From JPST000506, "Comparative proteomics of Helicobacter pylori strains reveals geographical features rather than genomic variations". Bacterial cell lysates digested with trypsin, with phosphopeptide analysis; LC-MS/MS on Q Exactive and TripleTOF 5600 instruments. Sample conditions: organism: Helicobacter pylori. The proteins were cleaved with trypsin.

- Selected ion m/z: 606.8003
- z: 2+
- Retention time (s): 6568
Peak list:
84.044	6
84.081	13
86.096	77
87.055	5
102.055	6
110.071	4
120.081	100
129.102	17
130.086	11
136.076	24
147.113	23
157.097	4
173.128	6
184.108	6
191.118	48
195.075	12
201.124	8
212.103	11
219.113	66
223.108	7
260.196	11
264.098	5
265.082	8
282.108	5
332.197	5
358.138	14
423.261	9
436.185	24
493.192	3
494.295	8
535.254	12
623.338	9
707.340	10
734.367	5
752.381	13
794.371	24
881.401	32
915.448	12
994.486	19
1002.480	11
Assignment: FALSSTAVC(+57.02)EK
Chance of being right: 0.99
Close rivals: n/a
Mods: carbamidomethylation on C9 | Elemental formula: C52H85N13O18S | Calculated monoisotopic mass: 1211.5856 Da | Backbone bonds with an ion: 7 of 10 | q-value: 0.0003 | Protein match: Pyrroline-5-carboxylate reductase (proC, O25773) | Taxon: Helicobacter pylori
Ion assignments: [(84.044, "immonium E-H2O"), (84.081, "immonium K-NH3"), (86.096, "immonium L/I"), (102.055, "immonium E"), (120.081, "immonium F"), (129.102, "y1-H2O"), (130.086, "y1-NH3"), (147.113, "y1"), (173.128, "int LS-CO"), (191.118, "a2"), (201.124, "int LS"), (219.113, "b2"), (332.197, "b3"), (436.185, "y3"), (535.254, "y4"), (707.340, "y6"), (794.371, "y7"), (881.401, "y8"), (994.486, "y9")]
Probable co-eluting peptide: NPSYEEAYLK [z=2] - b2 212.103, y2 260.196, y3 423.261, y4 494.295, y5 623.338, y6 752.381, y7 915.448, y8 1002.480